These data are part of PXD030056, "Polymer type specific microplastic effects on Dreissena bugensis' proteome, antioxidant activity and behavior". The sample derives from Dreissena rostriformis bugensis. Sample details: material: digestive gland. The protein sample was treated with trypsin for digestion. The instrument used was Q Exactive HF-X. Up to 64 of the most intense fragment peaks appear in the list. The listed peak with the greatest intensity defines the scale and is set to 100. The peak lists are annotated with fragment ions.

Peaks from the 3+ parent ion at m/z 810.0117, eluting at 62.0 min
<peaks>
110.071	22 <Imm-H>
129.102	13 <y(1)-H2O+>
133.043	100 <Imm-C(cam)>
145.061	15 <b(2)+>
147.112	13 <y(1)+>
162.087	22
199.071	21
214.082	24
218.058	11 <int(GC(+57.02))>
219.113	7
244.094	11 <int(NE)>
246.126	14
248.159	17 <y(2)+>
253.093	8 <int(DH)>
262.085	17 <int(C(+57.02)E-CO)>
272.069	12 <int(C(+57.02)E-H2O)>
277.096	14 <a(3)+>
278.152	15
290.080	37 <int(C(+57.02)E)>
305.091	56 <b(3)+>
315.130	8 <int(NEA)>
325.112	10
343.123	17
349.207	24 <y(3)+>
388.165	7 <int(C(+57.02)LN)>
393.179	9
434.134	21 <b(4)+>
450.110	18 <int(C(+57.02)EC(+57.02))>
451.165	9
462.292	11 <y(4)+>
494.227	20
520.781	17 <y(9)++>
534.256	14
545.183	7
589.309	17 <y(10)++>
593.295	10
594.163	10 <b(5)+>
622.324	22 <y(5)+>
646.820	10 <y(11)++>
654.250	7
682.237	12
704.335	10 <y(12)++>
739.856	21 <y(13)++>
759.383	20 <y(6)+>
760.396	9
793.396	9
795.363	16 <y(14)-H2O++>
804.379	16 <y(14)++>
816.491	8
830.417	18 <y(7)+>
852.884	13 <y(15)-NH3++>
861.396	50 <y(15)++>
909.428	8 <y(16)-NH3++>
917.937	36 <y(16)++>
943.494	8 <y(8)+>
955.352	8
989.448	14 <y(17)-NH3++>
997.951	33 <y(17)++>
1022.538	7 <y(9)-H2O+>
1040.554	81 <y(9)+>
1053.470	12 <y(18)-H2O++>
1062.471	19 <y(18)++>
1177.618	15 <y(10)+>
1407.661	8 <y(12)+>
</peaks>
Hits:
1. SGC(+57.02)EC(+57.02)LNEADDHPLAHC(+57.02)LTTK, 99%
Formula: C97H154N30O37S3; Calculated monoisotopic mass: 2427.0253 Da; Matched intensity: 78%; Cleavages seen: 19 of 20; Source protein: Thioredoxin-like protein 1 (DPMN_036398, A0A9D4MBF9); Location: 134-154; Neutral mass: 2427.013 Da; Residues whose order the peaks leave open: S1-G2